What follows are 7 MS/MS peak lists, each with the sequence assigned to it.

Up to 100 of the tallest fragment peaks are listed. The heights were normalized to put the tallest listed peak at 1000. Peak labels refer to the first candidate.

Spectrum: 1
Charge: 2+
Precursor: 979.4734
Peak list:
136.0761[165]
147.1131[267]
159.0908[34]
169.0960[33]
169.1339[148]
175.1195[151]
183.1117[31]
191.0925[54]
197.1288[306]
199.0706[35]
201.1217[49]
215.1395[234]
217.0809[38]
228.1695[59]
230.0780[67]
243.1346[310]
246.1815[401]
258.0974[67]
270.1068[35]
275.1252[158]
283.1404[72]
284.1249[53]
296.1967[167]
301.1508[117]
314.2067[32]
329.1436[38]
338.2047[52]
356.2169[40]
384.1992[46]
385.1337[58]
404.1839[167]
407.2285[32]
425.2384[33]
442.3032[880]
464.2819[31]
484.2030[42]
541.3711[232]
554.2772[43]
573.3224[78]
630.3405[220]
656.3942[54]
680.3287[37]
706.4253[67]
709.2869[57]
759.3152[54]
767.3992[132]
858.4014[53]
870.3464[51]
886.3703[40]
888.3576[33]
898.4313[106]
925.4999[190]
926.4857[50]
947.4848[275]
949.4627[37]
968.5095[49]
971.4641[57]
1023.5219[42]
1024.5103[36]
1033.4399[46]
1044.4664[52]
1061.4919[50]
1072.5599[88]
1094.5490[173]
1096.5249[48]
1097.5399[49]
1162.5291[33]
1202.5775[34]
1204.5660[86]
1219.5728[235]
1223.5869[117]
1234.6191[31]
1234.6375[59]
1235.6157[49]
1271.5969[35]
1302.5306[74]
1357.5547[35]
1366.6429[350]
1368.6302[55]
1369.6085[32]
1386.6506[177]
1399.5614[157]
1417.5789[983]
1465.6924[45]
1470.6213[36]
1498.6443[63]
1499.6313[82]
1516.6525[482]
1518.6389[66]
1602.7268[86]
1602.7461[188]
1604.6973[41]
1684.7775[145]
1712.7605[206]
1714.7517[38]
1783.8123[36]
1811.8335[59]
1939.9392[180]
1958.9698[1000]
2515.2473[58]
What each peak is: 147.1131 [y(1)] | 246.1815 [y(2)] | 442.3032 [y(4)] | 541.3711 [y(5)] | 656.3942 [y(6)] | 925.4999 [y(9)] | 1072.5599 [y(10)] | 1223.5869 [y(11)] | 1386.6506 [y(12)] | 1602.7268 [y(14)] | 858.4014 [y(15)++] | 243.1346 [b(2)] | 356.2169 [b(3)] | 886.3703 [b(7)] | 1033.4399 [b(8)] | 1302.5306 [b(11)] | 1417.5789 [b(12)] | 1516.6525 [b(13)] | 1712.7605 [b(15)] | 1811.8335 [b(16)] | 228.1695 [y(2)-H2O] | 1368.6302 [y(12)-H2O] | 1369.6085 [y(12)-NH3] | 338.2047 [b(3)-H2O] | 425.2384 [b(4)-H2O] | 554.2772 [b(5)-H2O] | 1399.5614 [b(12)-H2O] | 1498.6443 [b(13)-H2O] | 215.1395 [a(2)] | 1684.7775 [a(15)] | 169.1339 [int VP-CO] | 183.1117 [int LS-H2O] | 197.1288 [int VP] | 199.0706 [int SE-H2O] | 201.1217 [int LS] | 217.0809 [int SE] | 270.1068 [int PGD] | 296.1967 [int VPV] | 314.2067 [int LLS] | 385.1337 [int PGDD] | 484.2030 [int PGDDV] | 136.0761 [imm(Y)]
Best match: ELLSEYEFPGDDVPVVK plus a sodium ion in place of a proton (+21.982 Da), site not determined, very likely, 90%

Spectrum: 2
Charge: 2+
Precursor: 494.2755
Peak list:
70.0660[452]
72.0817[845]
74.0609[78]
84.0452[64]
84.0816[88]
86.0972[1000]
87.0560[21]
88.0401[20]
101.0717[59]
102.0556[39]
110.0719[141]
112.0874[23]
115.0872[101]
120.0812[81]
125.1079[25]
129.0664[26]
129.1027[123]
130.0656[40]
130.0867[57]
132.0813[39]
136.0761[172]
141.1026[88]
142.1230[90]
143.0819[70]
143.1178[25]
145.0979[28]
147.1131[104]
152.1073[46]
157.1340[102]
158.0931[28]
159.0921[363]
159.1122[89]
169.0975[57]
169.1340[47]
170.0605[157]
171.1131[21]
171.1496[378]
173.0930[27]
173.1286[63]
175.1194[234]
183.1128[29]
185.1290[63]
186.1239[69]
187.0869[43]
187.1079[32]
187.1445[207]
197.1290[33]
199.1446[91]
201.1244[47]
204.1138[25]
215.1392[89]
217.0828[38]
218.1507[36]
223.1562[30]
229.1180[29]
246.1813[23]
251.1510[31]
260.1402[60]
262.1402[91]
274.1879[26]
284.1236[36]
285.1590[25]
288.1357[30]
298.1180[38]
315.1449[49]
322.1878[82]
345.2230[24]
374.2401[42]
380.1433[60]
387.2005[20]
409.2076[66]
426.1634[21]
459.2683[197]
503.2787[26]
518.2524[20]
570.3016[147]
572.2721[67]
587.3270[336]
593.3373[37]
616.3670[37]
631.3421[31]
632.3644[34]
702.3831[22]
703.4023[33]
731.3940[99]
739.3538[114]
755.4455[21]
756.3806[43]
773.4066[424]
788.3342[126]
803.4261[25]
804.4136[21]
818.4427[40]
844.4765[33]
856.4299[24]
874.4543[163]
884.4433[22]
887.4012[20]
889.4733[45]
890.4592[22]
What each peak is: 175.1194 [y(1)] | 274.1879 [y(2)] | 345.2230 [y(3)] | 459.2683 [y(4)] | 587.3270 [y(5)] | 773.4066 [y(6)] | 874.4543 [y(7)] | 215.1392 [b(2)] | 158.0931 [y(1)-NH3] | 570.3016 [y(5)-NH3] | 756.3806 [y(6)-NH3] | 197.1290 [b(2)-H2O] | 187.1445 [a(2)] | 143.1178 [int AV-CO] | 171.1131 [int AV] | 260.1402 [int TW-CO] | 288.1357 [int TW] | 315.1449 [int WQ] | 72.0817 [imm(V)] | 74.0609 [imm(T)] | 84.0452 [imm(Q-NH3)] | 86.0972 [imm(L/I)] | 87.0560 [imm(N)] | 101.0717 [imm(Q)] | 112.0874 [imm(R-NH3)] | 159.0921 [imm(W)]
Best match: LTWQNAVR, very likely, 90%
Formula: C44H70N14O12 | Share of listed intensity explained: 49%

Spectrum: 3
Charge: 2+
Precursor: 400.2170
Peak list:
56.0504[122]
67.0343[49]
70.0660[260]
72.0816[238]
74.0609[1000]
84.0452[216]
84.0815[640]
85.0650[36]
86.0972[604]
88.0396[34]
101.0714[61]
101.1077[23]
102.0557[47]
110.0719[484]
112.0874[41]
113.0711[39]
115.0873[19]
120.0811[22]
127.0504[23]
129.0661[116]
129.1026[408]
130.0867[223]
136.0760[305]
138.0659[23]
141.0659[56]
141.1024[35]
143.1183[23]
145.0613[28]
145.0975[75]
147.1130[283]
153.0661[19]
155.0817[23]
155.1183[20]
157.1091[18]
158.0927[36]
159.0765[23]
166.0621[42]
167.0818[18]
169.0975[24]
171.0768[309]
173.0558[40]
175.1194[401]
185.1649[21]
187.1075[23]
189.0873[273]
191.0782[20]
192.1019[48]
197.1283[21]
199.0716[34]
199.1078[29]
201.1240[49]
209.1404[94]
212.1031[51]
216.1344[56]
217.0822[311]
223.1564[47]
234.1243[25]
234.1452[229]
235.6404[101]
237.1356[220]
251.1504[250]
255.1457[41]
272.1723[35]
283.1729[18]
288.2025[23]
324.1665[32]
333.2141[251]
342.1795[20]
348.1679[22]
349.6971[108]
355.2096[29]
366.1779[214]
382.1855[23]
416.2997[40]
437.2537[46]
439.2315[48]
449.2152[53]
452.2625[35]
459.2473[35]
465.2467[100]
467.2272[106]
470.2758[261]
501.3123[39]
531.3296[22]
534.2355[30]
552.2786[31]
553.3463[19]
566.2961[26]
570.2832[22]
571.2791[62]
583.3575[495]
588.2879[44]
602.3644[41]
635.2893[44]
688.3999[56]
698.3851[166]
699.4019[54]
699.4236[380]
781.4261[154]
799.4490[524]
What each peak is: 147.1130 [y(1)] | 234.1452 [y(2)] | 333.2141 [y(3)] | 470.2758 [y(4)] | 235.6404 [y(4)++] | 583.3575 [y(5)] | 698.3851 [y(6)] | 349.6971 [y(6)++] | 217.0822 [b(2)] | 467.2272 [b(4)] | 566.2961 [b(5)] | 129.1026 [y(1)-H2O] | 130.0867 [y(1)-NH3] | 216.1344 [y(2)-H2O] | 452.2625 [y(4)-H2O] | 199.0716 [b(2)-H2O] | 449.2152 [b(4)-H2O] | 74.0609 [a(1)] | 189.0873 [a(2)] | 439.2315 [a(4)] | 169.0975 [int VS-H2O] | 187.1075 [int VS] | 209.1404 [int HV-CO] | 223.1564 [int LH-CO] | 237.1356 [int HV] | 251.1504 [int LH] | 324.1665 [int HVS] | 366.1779 [int DLH] | 437.2537 [int LHVS] | 465.2467 [int DLHV] | 72.0816 [imm(V)] | 84.0815 [imm(K-NH3)] | 86.0972 [imm(L/I)] | 88.0396 [imm(D)] | 101.1077 [imm(K)] | 110.0719 [imm(H)]
Best match: TDLHVSK, near certain, 99%
Formula: C34H58N10O12 | Share of listed intensity explained: 62% | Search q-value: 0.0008

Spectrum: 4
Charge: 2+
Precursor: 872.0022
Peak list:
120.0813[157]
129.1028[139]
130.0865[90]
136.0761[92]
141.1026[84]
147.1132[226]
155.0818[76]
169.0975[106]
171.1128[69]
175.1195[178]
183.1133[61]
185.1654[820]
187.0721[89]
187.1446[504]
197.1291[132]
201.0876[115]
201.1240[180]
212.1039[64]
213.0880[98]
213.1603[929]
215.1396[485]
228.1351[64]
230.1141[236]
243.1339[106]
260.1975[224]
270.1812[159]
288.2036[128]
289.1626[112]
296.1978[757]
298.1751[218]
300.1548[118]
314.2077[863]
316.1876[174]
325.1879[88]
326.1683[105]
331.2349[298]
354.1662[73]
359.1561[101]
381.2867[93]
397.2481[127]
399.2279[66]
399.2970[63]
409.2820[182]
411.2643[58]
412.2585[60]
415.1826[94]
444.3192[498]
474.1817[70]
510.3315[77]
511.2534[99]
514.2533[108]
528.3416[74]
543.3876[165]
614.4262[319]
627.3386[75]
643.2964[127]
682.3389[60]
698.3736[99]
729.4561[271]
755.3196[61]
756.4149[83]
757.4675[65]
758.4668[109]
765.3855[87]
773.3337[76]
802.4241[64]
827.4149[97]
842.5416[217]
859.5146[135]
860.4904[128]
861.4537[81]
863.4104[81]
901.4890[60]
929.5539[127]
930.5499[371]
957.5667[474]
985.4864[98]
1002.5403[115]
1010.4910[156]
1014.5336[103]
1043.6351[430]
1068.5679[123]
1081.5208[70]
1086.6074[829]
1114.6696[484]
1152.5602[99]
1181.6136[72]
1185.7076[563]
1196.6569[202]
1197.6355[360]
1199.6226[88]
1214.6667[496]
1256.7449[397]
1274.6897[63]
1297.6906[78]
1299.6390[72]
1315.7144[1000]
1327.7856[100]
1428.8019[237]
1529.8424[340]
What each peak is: 147.1132 [y(1)] | 260.1975 [y(2)] | 331.2349 [y(3)] | 444.3192 [y(4)] | 543.3876 [y(5)] | 614.4262 [y(6)] | 729.4561 [y(7)] | 842.5416 [y(8)] | 957.5667 [y(9)] | 1086.6074 [y(10)] | 1214.6667 [y(11)] | 1315.7144 [y(12)] | 1428.8019 [y(13)] | 1529.8424 [y(14)] | 213.1603 [b(2)] | 314.2077 [b(3)] | 528.3416 [b(5)] | 1199.6226 [b(11)] | 129.1028 [y(1)-H2O] | 130.0865 [y(1)-NH3] | 1196.6569 [y(11)-H2O] | 1197.6355 [y(11)-NH3] | 756.4149 [y(14)-H2O++] | 296.1978 [b(3)-H2O] | 409.2820 [b(4)-H2O] | 510.3315 [b(5)-H2O] | 1181.6136 [b(11)-H2O] | 185.1654 [a(2)] | 171.1128 [int AV] | 183.1133 [int VT-H2O] | 187.0721 [int DA] | 187.1446 [int TL-CO] | 197.1291 [int TL-H2O] | 201.1240 [int VT] | 212.1039 [int TQ-H2O] | 215.1396 [int TL] | 230.1141 [int TQ] | 298.1751 [int TLT-H2O] | 300.1548 [int LDA] | 316.1876 [int TLT] | 359.1561 [int TQE] | 399.2279 [int LDAV] | 415.1826 [int DLDA] | 474.1817 [int TQED]
Best match: IVTLTQEDLDAVLALK via the M+1 peak, near certain, 99%
Formula: C78H136N18O26 | Share of listed intensity explained: 64% | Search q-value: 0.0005

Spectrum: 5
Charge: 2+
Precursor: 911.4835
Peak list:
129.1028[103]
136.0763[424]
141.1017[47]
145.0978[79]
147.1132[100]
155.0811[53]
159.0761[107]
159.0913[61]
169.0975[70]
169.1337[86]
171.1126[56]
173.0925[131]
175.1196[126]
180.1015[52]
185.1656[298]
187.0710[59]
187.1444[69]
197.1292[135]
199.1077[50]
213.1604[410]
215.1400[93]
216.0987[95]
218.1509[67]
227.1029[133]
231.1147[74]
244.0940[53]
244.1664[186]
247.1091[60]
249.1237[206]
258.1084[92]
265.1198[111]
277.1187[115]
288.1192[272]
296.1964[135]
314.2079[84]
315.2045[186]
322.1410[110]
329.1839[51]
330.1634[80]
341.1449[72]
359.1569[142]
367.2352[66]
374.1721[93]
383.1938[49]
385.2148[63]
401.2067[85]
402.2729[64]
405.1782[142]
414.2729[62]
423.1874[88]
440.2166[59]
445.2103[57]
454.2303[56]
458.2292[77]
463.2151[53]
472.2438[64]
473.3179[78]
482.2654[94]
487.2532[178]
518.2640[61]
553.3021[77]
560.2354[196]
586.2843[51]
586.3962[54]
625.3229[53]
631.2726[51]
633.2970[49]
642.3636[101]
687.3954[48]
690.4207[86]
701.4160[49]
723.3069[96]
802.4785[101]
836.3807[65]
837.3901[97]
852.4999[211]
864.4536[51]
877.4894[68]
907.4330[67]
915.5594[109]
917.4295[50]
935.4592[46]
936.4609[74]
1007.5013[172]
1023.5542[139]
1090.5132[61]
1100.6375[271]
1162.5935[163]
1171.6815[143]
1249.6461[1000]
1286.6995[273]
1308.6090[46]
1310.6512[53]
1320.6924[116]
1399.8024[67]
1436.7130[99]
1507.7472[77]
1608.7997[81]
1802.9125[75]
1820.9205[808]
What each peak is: 147.1132 [y(1)] | 218.1509 [y(2)] | 402.2729 [y(4)] | 586.3962 [y(6)] | 701.4160 [y(7)] | 802.4785 [y(8)] | 915.5594 [y(9)] | 1100.6375 [y(11)] | 1171.6815 [y(12)] | 1286.6995 [y(13)] | 1399.8024 [y(14)] | 159.0761 [b(2)] | 322.1410 [b(3)] | 423.1874 [b(4)] | 907.4330 [b(9)] | 129.1028 [y(1)-H2O] | 314.2079 [y(3)-NH3] | 405.1782 [b(4)-H2O] | 518.2640 [b(5)-H2O] | 633.2970 [b(6)-H2O] | 244.0940 [int DAG] | 401.2067 [int TLDA] | 458.2292 [int QLTD] | 136.0763 [imm(Y)]
Best match: SAYTLDAGQLTDIAALAK, near certain, 99%
Formula: C80H132N20O28 | Share of listed intensity explained: 23% | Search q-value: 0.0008

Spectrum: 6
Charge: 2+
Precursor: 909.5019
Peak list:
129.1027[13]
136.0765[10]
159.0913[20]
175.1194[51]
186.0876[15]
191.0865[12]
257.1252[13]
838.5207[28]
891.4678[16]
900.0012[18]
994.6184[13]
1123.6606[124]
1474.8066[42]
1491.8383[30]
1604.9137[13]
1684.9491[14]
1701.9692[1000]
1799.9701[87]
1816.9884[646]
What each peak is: 175.1194 [y(1)] | 838.5207 [y(8)] | 994.6184 [y(9)] | 1123.6606 [y(10)] | 1491.8383 [y(14)] | 1604.9137 [y(15)] | 1701.9692 [y(16)] | 1474.8066 [y(14)-NH3] | 1684.9491 [y(16)-NH3] | 900.0012 [precursor-H2O++] | 1816.9884 [precursor]
Best match: DPLPVGDERPTGPVVLR via the M+1 peak, very likely, 90%
Formula: C80H133N23O25 | Share of listed intensity explained: 91% | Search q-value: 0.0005

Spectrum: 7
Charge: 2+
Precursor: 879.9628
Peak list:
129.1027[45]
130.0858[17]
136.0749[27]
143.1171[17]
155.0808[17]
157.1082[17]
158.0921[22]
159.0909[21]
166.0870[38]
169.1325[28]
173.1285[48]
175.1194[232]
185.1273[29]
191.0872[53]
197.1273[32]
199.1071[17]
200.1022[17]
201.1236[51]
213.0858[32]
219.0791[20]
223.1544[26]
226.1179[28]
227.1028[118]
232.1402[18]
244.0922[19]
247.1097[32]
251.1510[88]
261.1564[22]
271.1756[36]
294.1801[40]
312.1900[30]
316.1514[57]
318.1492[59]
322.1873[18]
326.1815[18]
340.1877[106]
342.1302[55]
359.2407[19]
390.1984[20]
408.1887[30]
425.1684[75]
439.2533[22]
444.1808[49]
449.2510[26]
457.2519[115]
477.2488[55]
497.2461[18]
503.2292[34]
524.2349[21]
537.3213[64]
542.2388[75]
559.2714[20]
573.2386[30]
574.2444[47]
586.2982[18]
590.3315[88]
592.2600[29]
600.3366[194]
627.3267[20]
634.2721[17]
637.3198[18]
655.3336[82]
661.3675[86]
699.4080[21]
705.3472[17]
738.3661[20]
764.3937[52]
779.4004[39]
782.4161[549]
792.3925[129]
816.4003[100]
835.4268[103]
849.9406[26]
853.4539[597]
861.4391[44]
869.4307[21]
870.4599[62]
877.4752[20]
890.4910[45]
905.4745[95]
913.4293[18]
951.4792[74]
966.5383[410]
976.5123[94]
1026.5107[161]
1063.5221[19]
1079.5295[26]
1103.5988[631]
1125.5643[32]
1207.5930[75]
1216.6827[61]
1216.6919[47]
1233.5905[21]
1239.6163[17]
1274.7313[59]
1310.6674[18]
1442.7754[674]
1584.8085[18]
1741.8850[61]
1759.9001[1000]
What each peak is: 175.1194 [y(1)] | 457.2519 [y(5)] | 586.2982 [y(6)] | 782.4161 [y(8)] | 853.4539 [y(9)] | 966.5383 [y(10)] | 1103.5988 [y(11)] | 1216.6827 [y(12)] | 1442.7754 [y(14)] | 779.4004 [y(15)++] | 201.1236 [b(2)] | 316.1514 [b(3)] | 655.3336 [b(6)] | 792.3925 [b(7)] | 905.4745 [b(8)] | 976.5123 [b(9)] | 157.1082 [y(1)-H2O] | 158.0921 [y(1)-NH3] | 326.1815 [y(3)-NH3] | 600.3366 [y(12)-NH3++] | 524.2349 [b(5)-H2O] | 637.3198 [b(6)-H2O] | 173.1285 [a(2)] | 764.3937 [a(7)] | 877.4752 [a(8)] | 870.4599 [precursor-H2O++] | 155.0808 [int GP] | 169.1325 [int PV-CO] | 185.1273 [int LA] | 197.1273 [int PV] | 199.1071 [int PE-CO] | 213.0858 [int DP] | 223.1544 [int IH-CO] | 226.1179 [int GPA] | 227.1028 [int PE] | 244.0922 [int EGG] | 251.1510 [int IH] | 322.1873 [int HLA] | 340.1877 [int PEI] | 342.1302 [int DPE] | 477.2488 [int PEIH] | 590.3315 [int PEIHL] | 661.3675 [int PEIHLA]
Best match: SLDPEIHLAPVEGGPAR via the M+1 peak, near certain, 99%
Formula: C77H124N22O25 | Share of listed intensity explained: 62% | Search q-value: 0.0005

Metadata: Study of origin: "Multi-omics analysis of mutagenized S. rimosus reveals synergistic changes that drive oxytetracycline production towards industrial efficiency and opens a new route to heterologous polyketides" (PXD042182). Taxon: Streptomyces rimosus subsp. rimosus. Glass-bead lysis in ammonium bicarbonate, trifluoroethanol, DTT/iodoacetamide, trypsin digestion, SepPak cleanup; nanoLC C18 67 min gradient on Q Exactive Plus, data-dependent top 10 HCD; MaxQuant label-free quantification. Proteins were proteolysed with trypsin. Fragment peaks have been charge-reduced to 1+ wherever their charge could be determined.